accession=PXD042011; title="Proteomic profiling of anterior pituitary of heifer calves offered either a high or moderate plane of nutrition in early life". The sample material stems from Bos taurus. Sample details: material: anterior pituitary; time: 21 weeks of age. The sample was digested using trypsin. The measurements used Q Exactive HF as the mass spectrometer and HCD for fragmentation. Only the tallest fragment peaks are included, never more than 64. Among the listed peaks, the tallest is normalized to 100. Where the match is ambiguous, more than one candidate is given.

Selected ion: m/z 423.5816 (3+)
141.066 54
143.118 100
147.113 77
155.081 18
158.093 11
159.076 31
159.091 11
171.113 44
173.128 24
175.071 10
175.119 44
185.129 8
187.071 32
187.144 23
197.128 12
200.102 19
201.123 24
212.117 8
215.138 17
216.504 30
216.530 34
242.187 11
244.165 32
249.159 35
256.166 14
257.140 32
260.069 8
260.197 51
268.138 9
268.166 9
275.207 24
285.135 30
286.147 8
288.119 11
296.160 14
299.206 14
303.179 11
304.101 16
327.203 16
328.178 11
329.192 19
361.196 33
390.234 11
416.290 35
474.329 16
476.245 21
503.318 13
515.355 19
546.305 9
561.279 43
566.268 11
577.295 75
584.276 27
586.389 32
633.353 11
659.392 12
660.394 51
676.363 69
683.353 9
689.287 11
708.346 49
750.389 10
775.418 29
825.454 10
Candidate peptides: {"VAAAQNQVQVLK": "90%"}
Modified residues: none
Formula: C55H97N17O17
Calculated monoisotopic mass: 1267.7248 Da
Share of listed intensity explained: 23%
From protein: Kinesin family member 7 (KIF7, A0A3Q1LM07)
Position in protein: 859-870
Peak assignments:
| m/z | ion |
|---|---|
| 143.118 | a2 |
| 147.113 | y1 |
| 260.197 | y2 |
| 171.113 | b2 |
| 586.389 | y5 |
| 244.165 | y4²⁺ |
| 327.203 | int. VQV |
| 242.187 | y2-H2O |
| 683.353 | b7 |